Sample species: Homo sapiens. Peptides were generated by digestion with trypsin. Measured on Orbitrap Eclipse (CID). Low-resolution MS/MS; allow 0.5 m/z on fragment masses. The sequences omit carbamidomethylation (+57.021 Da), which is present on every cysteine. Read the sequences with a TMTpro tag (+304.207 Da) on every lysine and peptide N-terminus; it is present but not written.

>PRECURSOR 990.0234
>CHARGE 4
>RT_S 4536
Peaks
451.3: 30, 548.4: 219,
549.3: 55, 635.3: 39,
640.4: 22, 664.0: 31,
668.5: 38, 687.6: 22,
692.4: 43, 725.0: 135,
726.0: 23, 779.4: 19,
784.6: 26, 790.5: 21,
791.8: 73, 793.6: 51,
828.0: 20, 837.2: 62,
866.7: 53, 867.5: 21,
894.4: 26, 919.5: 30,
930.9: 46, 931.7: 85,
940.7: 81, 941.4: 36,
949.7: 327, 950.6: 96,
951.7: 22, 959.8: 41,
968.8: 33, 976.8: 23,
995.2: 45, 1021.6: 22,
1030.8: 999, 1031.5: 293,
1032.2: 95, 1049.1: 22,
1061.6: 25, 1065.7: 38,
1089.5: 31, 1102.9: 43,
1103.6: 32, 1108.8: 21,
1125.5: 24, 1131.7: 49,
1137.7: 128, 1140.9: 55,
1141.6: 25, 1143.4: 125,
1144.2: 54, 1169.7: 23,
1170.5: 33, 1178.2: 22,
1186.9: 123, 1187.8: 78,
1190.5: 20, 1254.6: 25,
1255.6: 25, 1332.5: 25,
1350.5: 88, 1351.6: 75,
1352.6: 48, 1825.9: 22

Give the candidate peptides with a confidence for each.
#1 KPSLVSDLPWEGAAPQSPSFSGSEDSGSPK [0.99]

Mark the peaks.
y_1	451.3
y_2	548.4
y_3	635.3
y_4	692.4
y_5	779.4
y_6	894.4
y_10	1254.6
y_13 2+	793.6
y_16 2+	949.7
y_19 2+	1049.1
b_7 2+	668.5
b_8 2+	725.0
b_10 2+	866.7
b_12 2+	959.8
b_13 2+	995.2
b_14 2+	1030.8
b_16 2+	1143.4
b_17 2+	1186.9
y_16-H2O 2+	940.7
y_2 isotope	549.3